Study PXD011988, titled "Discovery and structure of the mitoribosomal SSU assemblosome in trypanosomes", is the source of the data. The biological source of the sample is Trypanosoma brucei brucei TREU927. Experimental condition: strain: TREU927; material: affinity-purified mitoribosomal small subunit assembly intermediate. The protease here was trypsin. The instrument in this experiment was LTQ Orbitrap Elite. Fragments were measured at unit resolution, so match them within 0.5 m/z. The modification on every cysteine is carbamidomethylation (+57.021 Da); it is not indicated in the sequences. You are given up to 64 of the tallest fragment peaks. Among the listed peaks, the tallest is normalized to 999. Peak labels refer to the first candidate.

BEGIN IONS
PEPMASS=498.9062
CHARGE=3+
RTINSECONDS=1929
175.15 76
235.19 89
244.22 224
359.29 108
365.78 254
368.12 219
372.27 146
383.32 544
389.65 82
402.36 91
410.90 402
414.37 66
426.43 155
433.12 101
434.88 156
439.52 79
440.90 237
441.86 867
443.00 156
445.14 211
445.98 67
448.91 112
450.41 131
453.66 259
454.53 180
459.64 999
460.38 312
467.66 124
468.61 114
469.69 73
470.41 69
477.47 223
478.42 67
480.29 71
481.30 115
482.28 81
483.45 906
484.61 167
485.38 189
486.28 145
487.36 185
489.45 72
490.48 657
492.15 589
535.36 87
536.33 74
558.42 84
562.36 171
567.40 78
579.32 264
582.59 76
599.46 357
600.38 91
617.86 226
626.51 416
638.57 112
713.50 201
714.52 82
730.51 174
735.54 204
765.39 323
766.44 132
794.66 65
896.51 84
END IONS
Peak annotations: 244.22 is y2 +PK; 372.27 is y3 +Q; 485.38 is y4 +L; 599.46 is y5 +N; 730.51 is y6 +M; 365.78 is y6++; 579.32 is b5; 765.39 is b6 +W; 383.32 is b6++; 896.51 is b7 +M; 448.91 is b7++; 626.51 is b10++ +NLQ; 562.36 is b9++ or b5-NH3; 600.38 is y5 M+1; 766.44 is b6 M+1
What it could be: {"KGDDYWMNLQPK": 0.99}
Modified residues: none; Precursor error: -0.4 ppm; Bonds covered: 6 of 11; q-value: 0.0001; Protein match: 30S Ribosomal protein S17, putative (Tb09.211.2580, Q38DP8); Organism: Trypanosoma brucei; Order not fixed by the main ion series: K1-Y5, P11-K12